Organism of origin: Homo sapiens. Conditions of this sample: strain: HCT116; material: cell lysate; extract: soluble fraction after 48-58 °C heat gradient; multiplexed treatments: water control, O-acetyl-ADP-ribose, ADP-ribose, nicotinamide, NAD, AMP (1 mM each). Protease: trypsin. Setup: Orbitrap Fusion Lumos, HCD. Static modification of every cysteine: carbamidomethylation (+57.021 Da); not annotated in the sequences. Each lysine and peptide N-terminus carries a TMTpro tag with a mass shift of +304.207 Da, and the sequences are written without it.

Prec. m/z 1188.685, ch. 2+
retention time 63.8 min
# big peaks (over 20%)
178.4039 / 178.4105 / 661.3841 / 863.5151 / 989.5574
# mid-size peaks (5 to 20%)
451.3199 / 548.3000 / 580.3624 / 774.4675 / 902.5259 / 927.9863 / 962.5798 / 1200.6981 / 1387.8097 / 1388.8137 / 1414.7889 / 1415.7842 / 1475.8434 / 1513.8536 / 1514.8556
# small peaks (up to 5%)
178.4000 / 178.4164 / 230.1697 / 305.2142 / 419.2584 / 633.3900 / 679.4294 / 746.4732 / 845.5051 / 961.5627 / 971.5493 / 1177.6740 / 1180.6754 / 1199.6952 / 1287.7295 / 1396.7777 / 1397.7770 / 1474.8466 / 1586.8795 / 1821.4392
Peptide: NEIIQSPISQVPSVEK - almost certain, 99%
Molecular formula: C93[13C]14H180N22[15N]4O33
Monoisotopic mass: 2375.3557 Da
Backbone bonds with an ion: 12 of 15
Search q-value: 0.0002
Protein match: Zinc finger FYVE domain-containing protein 16 (ZFYVE16, Q7Z3T8)
Measured neutral mass: 2375.355 Da
Stretches of unproven order: P7-I8, S9-Q10, P12-S13
Peak assignments: [(305.2142, "intact tag"), (419.2584, "b1"), (451.3199, "y1"), (548.3000, "b2"), (580.3624, "y2"), (633.3900, "a3"), (661.3841, "b3"), (679.4294, "y3"), (746.4732, "a4"), (774.4675, "b4"), (845.5051, "y5-H2O"), (863.5151, "y5"), (902.5259, "b5"), (961.5627, "a6"), (962.5798, "y6"), (971.5493, "b6-H2O"), (989.5574, "b6"), (1177.6740, "y8"), (1199.6952, "b8"), (1200.6981, "b8 13C"), (1387.8097, "y10"), (1388.8137, "y10 13C"), (1396.7777, "b10-H2O"), (1397.7770, "b10-H2O 13C"), (1414.7889, "b10"), (1415.7842, "b10 13C"), (1474.8466, "y11"), (1513.8536, "b11"), (1514.8556, "b11 13C")]